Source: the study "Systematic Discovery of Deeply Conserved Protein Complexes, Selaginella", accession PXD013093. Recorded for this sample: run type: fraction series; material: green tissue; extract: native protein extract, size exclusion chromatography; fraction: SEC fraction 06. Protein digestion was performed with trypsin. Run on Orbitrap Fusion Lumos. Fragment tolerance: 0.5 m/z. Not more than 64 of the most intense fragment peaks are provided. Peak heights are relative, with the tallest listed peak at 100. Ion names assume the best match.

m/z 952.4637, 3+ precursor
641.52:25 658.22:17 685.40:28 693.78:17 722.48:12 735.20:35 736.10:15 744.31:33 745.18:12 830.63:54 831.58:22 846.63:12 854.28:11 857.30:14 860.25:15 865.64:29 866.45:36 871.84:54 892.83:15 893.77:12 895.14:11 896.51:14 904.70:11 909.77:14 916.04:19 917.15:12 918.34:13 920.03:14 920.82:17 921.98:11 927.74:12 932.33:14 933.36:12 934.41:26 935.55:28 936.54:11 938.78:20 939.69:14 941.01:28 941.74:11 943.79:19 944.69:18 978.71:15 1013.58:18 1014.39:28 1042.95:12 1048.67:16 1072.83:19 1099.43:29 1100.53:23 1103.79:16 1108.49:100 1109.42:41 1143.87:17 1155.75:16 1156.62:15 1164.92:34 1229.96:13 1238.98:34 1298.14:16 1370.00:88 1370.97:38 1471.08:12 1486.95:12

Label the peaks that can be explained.
830.63 y8; 943.79 y9; 1072.83 y10; 1143.87 y11; 1370.00 y13; 1471.08 y14; 904.70 y17^2; 1108.49 y20^2; 1164.92 y21^2; 871.84 y23^3; 641.52 b5; 1048.67 b8; 658.22 b10^2; 693.78 b11^2; 1486.95 b12; 744.31 b12^2; 857.30 b14^2; 892.83 b15^2; 735.20 b12-18^2; 1099.43 b19^2 or y20-18^2; 1155.75 b20^2 or y21-18^2; 831.58 y8+i; 1370.97 y13+i

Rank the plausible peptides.
NEHFIPYFHEATPEAELGNLNIGSR, probability 0.99

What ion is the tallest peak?
Identity of m/z 1108.49: y20^2 - the last 20 residues (PYFHEATPEAELGNLNIGSR), charge 2+.

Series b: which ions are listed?
b5, b8, b10, b11, b12, b14 and b15.

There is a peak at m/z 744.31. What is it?
At m/z 744.31 the ion is b12^2, which denotes the first 12 residues (NEHFIPYFHEAT), charge 2+.